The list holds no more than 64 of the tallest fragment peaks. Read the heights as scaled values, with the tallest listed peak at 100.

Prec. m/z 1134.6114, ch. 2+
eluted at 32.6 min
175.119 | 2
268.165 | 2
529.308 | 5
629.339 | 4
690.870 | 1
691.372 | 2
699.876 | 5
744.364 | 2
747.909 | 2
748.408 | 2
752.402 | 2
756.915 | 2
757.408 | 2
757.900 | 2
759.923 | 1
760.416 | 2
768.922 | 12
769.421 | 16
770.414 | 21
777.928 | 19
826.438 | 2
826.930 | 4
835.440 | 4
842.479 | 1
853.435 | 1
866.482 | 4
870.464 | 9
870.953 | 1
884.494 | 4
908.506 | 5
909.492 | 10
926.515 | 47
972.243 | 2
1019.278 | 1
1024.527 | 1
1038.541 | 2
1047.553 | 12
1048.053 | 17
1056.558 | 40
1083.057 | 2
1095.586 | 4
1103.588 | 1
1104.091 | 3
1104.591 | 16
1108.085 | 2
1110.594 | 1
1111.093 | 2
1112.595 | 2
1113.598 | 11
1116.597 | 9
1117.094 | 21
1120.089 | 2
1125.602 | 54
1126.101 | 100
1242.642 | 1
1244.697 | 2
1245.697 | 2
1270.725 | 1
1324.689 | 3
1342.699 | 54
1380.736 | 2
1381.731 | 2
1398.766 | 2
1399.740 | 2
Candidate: LTALAEDRPLFDGPSRPSVAR 90%
Mods: none
Elemental formula: C99H162N30O31
Intensity explained: 68%
Protein: Pre-mRNA cleavage complex 2 protein Pcf11 (PCF11, O94913)
Residues: 742-762
Neutral mass: 2267.208 Da
Residues whose order the peaks leave open: L1-E6, P9-D12, G13-R16, P17-A20
Fragment matches: 1126.101 is prec-NH3++, 1342.699 is b12, 1125.602 is prec-H2O++, 926.515 is y9, 777.928 is y14++, 1048.053 is b20++ isotope, 769.421 is y14-NH3++, 1047.553 is b20++, 768.922 is y14-H2O++, 909.492 is y9-NH3, 870.464 is b8, 529.308 is y5, 699.876 is y13++, 908.506 is y9-H2O, 835.440 is y15++, 826.930 is y15-NH3++, 1324.689 is b12-H2O, 1381.731 is y13-H2O isotope, 826.438 is y15-H2O++, 268.165 is b3-H2O, 175.119 is y1, 691.372 is y13-H2O++ isotope, 1038.541 is b20-H2O++, 1380.736 is y13-H2O, 690.870 is y13-H2O++, 853.435 is b8-NH3

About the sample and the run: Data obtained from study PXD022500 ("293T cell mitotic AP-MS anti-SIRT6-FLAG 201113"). Organism: Homo sapiens. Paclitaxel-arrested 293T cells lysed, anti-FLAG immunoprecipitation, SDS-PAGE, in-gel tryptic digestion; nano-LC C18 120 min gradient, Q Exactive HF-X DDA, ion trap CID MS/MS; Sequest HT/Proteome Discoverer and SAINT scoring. Sample details: strain: HEK293T; material: cells; treatment: paclitaxel (mitotic arrest); time: mitosis; medium: DMEM with 10% fetal bovine serum; extract: anti-FLAG immunoprecipitation, in-gel digest. The protease here was trypsin. Tandem mass spectra were obtained by HCD.